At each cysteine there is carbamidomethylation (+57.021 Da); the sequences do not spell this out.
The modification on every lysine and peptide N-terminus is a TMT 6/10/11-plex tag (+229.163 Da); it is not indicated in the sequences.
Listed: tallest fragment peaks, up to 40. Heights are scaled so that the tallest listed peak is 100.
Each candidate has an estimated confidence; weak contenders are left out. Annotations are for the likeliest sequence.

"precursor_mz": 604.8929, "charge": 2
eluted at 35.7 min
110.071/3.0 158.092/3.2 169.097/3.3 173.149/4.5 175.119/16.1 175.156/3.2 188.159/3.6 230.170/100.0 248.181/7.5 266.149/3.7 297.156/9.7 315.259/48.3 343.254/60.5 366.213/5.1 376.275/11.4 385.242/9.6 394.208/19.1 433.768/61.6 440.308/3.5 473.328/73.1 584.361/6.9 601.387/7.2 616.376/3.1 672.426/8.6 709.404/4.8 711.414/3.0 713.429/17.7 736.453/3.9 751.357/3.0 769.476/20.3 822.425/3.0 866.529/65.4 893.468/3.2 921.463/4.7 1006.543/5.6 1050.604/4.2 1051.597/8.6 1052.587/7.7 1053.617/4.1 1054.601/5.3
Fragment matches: y1 +K 376.275; y2 +P 473.328; y3 +Q 601.387; y4 +A 672.426; y5 +P 769.476; y5^2+ 385.242; y6 +P 866.529; y6^2+ 433.768; b1 +L 343.254; b2 +P 440.308; b5 +PAQ 736.453; y3-NH3 584.361; a1 315.259; int. PA 169.097; int. PPA 266.149; int. PAQ 297.156; int. PPAQ 394.208; whole tag 230.170
Best hit: LPPAQPK [very strong, 99%]
Mods: only the fixed ones
Elemental formula: C51[13C]8H99N11[15N]2O13
Error: +1.5 ppm
Intensity explained: 81%
Cleavages seen: 6 of 6
Protein: WD repeat-containing protein 43 (Wdr43, Q6ZQL4)
Position in protein: 416-422
Organism: Mus musculus

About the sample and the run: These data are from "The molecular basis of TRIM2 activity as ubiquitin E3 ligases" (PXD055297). Species listed for the study: Homo sapiens and Mus musculus. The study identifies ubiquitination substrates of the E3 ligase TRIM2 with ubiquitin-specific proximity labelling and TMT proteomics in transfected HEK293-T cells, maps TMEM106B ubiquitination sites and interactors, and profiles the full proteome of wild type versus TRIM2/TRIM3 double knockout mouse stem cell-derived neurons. Experimental condition: method: TMT isobaric labelling, high pH reversed-phase fractionation, nanoLC-MS/MS DDA; fraction: fraction 3. Proteins were subjected to digestion with trypsin. Acquired with HCD fragmentation.